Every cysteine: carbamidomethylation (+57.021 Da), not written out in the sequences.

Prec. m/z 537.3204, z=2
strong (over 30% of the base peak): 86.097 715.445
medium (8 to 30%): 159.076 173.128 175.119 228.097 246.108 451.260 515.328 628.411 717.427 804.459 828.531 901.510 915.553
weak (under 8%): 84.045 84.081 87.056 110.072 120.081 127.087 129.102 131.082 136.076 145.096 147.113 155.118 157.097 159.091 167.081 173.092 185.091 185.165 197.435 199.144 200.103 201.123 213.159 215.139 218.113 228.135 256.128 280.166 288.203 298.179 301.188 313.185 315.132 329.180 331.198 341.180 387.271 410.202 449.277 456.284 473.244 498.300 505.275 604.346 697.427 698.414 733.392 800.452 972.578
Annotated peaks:
ion	m/z
y(1) +R	175.119
y(2) +L	288.203
y(3) +V	387.271
y(4) +Q	515.328
y(5) +L	628.411
y(6) +S	715.445
y(7) +I	828.531
y(8) +S	915.553
y(9) +G	972.578
b(2) +TG	159.076
b(3) +S	246.108
y(4)-NH3	498.300
y(6)-H2O	697.427
y(6)-NH3	698.414
y(8)-H2O^2	449.277
b(3)-H2O	228.097
b(4)-H2O	341.180
a(2)	131.082
a(3)	218.113
internal SI-CO	173.128
internal VL-CO	185.165
internal SI	201.123
internal VL	213.159
internal QV	228.135
internal SLQ	329.180
immonium Q-NH3	84.045
immonium L/I	86.097
Proposed peptide: TGSISLQVLR, probability 0.99
Elemental formula: C46H84N14O15 | Mass error: +2.0 ppm | Share of listed intensity explained: 70% | Bond coverage: 9 of 9 | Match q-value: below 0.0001 | Protein: Uncharacterized protein (SMACR_04104, A0A8S8ZM14) | Protein's organism: Sordaria macrospora

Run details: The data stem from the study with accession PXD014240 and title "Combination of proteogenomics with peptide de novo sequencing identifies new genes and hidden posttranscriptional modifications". Species sampled: Sordaria macrospora. Recorded for this sample: strain: R19027 (wild type); genotype: wild type; genome: PRJNA391581; material: mycelium; time: 7 days; medium: BMM liquid medium; method: trypsin digestion, pH 8. Proteins were subjected to digestion with trypsin.